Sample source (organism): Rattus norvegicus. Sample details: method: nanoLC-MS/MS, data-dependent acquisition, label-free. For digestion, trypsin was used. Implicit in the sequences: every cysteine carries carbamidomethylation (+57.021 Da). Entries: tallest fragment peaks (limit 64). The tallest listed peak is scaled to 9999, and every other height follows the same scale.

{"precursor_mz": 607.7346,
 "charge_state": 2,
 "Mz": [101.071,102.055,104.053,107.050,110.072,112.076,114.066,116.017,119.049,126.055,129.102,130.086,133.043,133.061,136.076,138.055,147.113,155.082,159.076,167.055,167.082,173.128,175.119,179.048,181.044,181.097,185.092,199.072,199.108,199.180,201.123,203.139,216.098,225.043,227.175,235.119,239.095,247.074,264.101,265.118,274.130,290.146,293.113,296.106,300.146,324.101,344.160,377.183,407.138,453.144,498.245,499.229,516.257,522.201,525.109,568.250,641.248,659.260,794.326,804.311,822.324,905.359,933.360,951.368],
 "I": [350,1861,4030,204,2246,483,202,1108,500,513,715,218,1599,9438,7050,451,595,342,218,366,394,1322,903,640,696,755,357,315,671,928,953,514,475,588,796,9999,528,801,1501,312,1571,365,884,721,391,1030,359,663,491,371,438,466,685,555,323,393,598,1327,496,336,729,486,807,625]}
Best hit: HPTYCYEMN
Posterior probability: 99%
Also possible: none in contention
Modifications: only the fixed ones | Theoretical neutral mass: 1213.4532 Da | Mass error: +1.2 ppm | Bond coverage: 6 of 8 | Neutral mass: 1213.455 Da
Peaks accounted for: imm. E 102.055, imm. M 104.053, imm. H 110.072, imm. C(cam) 133.043, y1 133.061, imm. Y 136.076, internal PT-H2O 181.097, internal PT 199.108, b2 235.119, y2-NH3 247.074, y2 264.101, internal TY 265.118, internal YE 293.113, internal YC-CO 296.106, internal YC 324.101, internal CYE 453.144, b4 499.229, internal PTYC 522.201, b5-H2O 641.248, b5 659.260, a6 794.326, b6-H2O 804.311, b6 822.324, b7-H2O 933.360, b7 951.368